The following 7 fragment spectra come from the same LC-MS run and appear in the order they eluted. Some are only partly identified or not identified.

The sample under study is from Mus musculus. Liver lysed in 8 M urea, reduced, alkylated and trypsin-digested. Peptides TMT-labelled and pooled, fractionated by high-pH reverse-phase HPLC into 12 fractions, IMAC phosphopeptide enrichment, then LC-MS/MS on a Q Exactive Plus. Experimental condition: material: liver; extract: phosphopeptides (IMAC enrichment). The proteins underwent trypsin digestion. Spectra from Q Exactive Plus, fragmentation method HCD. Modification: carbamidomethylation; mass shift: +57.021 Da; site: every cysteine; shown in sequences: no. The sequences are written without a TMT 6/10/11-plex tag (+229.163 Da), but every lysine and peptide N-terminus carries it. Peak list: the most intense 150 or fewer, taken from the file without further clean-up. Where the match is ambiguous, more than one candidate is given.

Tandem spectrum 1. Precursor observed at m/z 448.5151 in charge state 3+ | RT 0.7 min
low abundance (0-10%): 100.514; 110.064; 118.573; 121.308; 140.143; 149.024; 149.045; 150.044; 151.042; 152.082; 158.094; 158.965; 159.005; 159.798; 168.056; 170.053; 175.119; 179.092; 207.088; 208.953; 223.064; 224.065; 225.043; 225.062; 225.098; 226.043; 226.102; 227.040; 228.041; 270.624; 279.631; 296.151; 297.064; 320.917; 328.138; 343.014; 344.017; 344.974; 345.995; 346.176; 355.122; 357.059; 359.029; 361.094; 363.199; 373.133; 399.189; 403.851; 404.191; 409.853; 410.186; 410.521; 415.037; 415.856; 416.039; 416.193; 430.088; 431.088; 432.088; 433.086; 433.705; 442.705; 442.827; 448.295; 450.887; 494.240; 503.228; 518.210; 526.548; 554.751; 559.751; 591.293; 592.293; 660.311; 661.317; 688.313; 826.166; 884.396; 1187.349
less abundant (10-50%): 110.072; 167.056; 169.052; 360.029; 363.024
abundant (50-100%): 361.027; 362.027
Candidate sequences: not identified

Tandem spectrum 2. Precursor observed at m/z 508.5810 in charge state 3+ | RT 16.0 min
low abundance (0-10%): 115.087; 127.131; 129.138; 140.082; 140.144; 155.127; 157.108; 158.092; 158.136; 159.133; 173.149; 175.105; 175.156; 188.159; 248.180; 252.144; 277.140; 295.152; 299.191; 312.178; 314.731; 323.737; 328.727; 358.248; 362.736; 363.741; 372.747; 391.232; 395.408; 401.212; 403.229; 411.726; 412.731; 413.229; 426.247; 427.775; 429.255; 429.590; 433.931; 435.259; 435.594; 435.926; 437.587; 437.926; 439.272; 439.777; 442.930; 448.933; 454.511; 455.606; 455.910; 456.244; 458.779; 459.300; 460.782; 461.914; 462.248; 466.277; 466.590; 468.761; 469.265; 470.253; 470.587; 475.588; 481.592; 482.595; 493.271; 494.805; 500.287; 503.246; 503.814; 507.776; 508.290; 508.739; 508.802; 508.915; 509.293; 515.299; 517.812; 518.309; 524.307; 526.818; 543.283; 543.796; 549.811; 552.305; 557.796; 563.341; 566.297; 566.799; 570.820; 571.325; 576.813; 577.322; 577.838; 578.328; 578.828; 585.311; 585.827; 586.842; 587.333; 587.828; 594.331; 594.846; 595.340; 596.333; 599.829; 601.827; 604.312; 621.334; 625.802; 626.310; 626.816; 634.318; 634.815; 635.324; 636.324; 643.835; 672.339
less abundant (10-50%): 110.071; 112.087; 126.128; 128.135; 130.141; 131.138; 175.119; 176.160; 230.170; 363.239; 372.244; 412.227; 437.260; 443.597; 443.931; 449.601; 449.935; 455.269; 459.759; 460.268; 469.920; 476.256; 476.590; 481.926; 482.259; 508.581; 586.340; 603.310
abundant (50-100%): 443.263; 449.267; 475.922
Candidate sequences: unidentified

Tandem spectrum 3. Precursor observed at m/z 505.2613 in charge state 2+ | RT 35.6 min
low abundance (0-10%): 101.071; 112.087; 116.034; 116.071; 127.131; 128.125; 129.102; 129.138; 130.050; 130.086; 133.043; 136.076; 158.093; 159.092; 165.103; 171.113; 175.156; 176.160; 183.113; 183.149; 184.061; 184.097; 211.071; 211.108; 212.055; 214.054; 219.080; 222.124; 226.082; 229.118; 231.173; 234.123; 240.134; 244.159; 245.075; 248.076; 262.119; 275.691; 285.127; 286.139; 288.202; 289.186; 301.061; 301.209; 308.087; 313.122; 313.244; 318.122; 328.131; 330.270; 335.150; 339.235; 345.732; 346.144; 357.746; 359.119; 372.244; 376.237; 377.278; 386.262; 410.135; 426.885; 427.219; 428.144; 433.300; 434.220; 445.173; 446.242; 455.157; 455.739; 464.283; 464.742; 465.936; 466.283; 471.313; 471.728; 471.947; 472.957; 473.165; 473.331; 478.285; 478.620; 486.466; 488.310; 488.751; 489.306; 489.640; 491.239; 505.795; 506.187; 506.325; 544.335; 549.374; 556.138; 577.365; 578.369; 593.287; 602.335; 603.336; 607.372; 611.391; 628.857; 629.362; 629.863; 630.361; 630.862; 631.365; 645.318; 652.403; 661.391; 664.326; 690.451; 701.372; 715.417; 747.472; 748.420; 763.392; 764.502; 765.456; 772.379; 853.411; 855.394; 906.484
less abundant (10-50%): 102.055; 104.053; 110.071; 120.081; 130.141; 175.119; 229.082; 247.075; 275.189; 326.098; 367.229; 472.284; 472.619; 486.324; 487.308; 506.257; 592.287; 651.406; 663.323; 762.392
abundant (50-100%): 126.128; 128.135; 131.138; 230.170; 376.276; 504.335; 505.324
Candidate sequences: no peptide assigned

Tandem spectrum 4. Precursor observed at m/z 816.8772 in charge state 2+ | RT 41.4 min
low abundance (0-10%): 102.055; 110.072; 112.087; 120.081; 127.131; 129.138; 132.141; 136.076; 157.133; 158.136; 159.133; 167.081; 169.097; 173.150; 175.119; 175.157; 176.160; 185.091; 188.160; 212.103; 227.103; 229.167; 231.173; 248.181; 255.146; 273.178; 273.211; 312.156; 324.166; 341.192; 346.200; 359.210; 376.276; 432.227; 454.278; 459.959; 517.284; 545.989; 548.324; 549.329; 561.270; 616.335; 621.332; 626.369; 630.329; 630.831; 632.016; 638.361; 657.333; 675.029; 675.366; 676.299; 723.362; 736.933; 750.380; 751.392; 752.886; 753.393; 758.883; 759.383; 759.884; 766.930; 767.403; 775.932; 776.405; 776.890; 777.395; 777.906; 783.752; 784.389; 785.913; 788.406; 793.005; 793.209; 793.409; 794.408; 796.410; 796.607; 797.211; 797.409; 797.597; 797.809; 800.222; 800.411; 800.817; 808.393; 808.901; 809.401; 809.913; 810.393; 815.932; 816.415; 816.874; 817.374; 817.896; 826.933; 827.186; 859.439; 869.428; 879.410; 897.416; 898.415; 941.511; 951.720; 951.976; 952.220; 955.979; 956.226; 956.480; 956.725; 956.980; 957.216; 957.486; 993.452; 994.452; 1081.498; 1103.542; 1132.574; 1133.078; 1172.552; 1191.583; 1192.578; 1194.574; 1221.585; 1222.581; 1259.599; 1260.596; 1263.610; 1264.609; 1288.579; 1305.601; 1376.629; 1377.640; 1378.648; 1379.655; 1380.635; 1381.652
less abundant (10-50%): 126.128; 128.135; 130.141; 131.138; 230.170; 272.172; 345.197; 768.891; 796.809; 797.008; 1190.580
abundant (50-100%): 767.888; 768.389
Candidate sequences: unknown

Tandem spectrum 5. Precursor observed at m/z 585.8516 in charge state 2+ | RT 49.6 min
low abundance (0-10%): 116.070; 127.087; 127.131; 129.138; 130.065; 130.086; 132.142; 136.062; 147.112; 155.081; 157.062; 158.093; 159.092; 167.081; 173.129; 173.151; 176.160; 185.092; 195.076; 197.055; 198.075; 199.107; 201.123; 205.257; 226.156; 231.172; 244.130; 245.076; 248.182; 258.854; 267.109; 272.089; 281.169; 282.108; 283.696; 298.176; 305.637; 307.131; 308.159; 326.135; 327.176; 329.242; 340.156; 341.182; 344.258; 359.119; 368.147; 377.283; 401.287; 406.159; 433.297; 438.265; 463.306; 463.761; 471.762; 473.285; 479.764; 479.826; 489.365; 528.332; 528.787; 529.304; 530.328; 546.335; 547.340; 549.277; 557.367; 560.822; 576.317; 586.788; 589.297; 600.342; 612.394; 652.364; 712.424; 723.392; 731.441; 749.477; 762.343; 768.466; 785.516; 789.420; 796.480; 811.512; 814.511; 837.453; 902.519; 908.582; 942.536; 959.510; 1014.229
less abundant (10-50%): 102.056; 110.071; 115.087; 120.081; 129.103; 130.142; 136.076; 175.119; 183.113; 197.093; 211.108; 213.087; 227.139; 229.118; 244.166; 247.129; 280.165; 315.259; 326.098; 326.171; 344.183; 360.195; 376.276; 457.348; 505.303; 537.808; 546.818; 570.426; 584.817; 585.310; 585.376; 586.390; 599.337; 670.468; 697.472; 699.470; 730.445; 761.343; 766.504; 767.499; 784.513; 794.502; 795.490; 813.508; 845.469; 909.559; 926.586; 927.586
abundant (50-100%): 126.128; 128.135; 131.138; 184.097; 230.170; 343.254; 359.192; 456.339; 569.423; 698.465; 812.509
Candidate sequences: none found

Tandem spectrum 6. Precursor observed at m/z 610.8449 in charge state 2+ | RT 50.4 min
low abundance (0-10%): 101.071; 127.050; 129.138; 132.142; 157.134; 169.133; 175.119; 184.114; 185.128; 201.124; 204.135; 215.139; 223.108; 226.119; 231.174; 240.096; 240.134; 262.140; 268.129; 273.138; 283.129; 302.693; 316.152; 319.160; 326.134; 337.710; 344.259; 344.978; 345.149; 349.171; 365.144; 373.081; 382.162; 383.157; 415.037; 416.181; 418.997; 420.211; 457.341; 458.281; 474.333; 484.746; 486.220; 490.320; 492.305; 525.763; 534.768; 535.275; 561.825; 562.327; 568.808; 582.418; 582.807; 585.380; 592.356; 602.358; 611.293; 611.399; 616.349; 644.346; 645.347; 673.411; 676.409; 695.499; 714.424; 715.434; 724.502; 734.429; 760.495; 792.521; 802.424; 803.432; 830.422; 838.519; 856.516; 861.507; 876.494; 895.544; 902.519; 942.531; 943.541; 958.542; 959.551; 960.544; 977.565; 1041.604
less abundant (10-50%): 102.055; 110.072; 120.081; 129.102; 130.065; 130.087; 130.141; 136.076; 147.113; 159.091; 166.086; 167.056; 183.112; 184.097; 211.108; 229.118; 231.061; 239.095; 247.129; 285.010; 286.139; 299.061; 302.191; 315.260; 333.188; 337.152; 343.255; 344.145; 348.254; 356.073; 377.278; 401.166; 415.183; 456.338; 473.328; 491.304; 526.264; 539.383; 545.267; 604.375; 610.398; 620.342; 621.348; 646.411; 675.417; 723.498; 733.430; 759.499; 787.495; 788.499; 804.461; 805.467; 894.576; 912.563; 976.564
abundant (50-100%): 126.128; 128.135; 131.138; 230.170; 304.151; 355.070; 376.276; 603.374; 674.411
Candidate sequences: not identified

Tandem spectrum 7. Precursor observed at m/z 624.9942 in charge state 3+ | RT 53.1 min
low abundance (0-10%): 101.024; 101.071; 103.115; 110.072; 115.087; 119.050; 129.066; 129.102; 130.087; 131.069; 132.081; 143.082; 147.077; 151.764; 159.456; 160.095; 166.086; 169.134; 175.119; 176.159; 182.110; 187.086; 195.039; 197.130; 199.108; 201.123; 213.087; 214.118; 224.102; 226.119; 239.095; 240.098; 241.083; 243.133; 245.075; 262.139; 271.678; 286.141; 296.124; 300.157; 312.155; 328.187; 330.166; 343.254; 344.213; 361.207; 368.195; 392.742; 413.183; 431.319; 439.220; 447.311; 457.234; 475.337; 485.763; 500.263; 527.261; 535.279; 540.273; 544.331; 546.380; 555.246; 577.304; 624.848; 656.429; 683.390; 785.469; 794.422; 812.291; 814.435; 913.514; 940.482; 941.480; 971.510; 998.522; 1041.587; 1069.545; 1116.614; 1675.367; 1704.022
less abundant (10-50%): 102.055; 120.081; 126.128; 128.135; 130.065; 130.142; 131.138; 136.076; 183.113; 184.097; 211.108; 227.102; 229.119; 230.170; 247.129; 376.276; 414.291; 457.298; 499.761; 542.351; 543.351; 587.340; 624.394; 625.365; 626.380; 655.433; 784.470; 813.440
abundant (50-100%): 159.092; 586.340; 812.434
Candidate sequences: unidentified